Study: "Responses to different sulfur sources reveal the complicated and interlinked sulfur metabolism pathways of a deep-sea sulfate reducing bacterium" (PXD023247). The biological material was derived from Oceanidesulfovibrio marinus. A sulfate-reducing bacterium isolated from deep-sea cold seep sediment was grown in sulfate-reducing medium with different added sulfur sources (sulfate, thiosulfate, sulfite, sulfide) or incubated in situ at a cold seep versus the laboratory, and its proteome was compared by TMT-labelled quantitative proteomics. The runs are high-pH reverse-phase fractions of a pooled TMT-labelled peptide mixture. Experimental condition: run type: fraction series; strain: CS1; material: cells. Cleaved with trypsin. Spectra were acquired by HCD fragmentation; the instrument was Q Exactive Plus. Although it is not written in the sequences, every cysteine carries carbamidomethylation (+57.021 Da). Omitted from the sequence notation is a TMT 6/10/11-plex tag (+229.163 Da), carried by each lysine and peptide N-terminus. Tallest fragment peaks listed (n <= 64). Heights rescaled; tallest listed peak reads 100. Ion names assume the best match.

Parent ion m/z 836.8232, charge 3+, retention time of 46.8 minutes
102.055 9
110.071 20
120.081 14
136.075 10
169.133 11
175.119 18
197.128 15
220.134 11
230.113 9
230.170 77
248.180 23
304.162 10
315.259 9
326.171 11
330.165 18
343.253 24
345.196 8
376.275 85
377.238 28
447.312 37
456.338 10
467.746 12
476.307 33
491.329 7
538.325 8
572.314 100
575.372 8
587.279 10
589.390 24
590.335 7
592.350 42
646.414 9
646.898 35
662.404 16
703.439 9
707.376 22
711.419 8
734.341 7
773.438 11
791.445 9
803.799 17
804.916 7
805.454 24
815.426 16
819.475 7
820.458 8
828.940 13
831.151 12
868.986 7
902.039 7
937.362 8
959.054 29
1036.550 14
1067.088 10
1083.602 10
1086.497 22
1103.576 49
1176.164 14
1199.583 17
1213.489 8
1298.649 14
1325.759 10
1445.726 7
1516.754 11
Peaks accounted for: 376.275: y1, 230.170: cleaved tag, 592.350: y3, 646.898: b10^2, 959.054: b16^2, 589.390: b9^2, 343.253: b1, 707.376: y4, 330.165: internal-IDT, 831.151: precursor-NH3^3, 326.171: internal-PID, 456.338: b2, 1083.602: y18^2, 1067.088: b18^2, 315.259: a1, 102.055: E immonium, 820.458: y5, 711.419: b11^2, 491.329: b7^2
First choice: IINVVGRPVDELGPIDTDK [near certain]
Molecular formula: C106[13C]8H192N26[15N]2O34
Monoisotopic mass: 2507.4365 Da
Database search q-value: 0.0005
Residues whose order the peaks leave open: N3-R7, P8-V9, L12-P14, T17-D18